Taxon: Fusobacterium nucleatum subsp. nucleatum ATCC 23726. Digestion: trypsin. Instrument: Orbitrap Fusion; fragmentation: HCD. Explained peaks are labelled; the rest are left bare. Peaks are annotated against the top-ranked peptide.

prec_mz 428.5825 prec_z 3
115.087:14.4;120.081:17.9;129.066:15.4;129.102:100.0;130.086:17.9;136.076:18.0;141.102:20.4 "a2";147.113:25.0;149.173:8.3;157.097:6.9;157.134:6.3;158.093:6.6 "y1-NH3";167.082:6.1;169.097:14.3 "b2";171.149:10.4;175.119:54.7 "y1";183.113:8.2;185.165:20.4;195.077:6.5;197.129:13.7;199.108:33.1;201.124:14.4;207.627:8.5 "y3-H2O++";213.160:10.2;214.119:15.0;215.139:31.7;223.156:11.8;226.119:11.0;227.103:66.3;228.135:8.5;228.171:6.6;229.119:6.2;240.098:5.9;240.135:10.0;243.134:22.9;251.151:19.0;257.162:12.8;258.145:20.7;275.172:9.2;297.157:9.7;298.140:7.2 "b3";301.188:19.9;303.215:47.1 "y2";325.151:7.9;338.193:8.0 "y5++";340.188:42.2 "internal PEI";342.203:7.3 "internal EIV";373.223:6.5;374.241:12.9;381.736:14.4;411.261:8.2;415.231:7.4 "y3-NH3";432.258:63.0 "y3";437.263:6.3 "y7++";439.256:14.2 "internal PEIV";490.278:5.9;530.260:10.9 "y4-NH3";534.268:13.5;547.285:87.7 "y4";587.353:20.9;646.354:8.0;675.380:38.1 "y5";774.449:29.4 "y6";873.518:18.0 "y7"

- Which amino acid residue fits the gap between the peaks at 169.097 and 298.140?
  Observed difference: 129.043. Matching residue: glutamate (E). Residue mass: 129.043.

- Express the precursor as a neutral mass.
  1282.726 Da = 3 × (m/z − 1.00728).

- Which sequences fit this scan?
  APEIVVKN(+0.98)EKR (98%)

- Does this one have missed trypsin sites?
  Yes, 2; the enzyme did not cut after K7 and K10.

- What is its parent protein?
  DNA-directed RNA polymerase subunit beta' (rpoC, Q8RHI7), residues 276 to 286.

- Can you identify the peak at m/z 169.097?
  m/z: 169.097 | Ion: b2 | Description: the first 2 residues (AP), charge 1+